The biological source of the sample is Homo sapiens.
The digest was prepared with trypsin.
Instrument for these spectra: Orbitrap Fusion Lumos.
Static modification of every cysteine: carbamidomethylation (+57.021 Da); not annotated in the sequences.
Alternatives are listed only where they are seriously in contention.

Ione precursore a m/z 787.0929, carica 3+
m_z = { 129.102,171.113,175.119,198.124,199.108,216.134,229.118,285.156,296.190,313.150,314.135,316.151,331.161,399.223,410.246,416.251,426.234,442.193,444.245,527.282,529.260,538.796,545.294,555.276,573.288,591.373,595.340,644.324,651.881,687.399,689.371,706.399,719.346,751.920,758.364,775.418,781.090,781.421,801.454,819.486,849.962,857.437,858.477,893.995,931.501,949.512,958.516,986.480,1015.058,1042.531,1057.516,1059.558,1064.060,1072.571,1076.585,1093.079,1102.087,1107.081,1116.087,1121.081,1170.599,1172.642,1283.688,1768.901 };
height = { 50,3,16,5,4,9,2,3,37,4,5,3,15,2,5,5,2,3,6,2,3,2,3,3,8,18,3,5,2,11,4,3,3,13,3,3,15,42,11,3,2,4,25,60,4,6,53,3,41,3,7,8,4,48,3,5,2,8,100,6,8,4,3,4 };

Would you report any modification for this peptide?
The answer is no.

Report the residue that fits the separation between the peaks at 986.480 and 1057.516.
The match is alanine (A): gap 71.036, residue mass 71.037.

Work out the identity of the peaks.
[(175.119, "y1"), (591.373, "y4"), (296.190, "y4++"), (706.399, "y5"), (819.486, "y6"), (410.246, "y6++"), (1076.585, "y8"), (538.796, "y8++"), (595.340, "y9++"), (651.881, "y10++"), (687.399, "y11++"), (751.920, "y12++"), (801.454, "y13++"), (858.477, "y14++"), (893.995, "y15++"), (958.516, "y16++"), (1015.058, "y17++"), (1072.571, "y18++"), (1116.087, "y19++"), (216.134, "b2"), (331.161, "b3"), (444.245, "b4"), (573.288, "b5"), (644.324, "b6"), (758.364, "b7"), (857.437, "b8"), (986.480, "b9"), (1057.516, "b10"), (529.260, "b10++"), (1170.599, "b11"), (1283.688, "b12"), (1768.901, "b16"), (1093.079, "b19++"), (689.371, "y5-NH3"), (931.501, "y7-NH3"), (1059.558, "y8-NH3"), (1172.642, "y9-NH3"), (849.962, "y14-NH3++"), (949.512, "y16-H2O++"), (1064.060, "y18-NH3++"), (1107.081, "y19-H2O++"), (198.124, "b2-H2O"), (199.108, "b2-NH3"), (313.150, "b3-H2O"), (314.135, "b3-NH3"), (426.234, "b4-H2O"), (555.276, "b5-H2O"), (416.251, "a4"), (545.294, "a5"), (781.090, "precursor-H2O+++"), (781.421, "precursor-NH3+++"), (229.118, "int(DL)"), (285.156, "int(ANV)"), (316.151, "int(SDL)")]

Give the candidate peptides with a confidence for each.
KSDLEANVEALIQEIDFLRR
Probability: 99%
Alternative assignments: -